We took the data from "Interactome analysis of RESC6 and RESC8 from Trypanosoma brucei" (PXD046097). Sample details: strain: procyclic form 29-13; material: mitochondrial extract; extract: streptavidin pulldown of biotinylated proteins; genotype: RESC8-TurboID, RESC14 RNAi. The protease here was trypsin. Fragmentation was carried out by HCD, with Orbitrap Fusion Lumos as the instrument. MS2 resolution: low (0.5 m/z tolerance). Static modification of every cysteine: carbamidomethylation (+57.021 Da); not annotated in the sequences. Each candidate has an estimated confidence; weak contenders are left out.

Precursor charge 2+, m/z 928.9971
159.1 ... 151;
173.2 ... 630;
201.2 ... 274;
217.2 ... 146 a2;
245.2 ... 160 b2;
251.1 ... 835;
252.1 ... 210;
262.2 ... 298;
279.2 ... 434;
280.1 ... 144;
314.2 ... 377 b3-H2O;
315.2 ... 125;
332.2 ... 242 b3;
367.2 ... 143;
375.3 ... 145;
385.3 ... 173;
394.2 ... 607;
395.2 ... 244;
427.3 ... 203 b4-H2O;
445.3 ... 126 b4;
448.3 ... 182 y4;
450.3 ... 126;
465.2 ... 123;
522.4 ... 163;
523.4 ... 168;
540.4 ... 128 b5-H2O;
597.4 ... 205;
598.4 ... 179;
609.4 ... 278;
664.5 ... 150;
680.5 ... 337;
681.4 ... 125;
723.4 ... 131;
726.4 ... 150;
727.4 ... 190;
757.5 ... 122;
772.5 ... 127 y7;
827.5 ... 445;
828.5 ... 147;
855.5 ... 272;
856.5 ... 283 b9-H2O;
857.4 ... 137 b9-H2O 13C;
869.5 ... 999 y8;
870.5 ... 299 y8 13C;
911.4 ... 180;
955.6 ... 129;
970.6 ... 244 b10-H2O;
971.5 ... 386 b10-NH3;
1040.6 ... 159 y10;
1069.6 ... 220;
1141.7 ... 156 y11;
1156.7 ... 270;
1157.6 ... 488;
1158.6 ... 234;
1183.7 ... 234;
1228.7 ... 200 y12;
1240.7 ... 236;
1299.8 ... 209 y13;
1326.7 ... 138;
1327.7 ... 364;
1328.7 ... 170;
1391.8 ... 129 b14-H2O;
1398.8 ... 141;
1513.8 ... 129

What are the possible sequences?
  LMSLLASTGNPPNITAEK	very strong

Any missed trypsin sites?
None.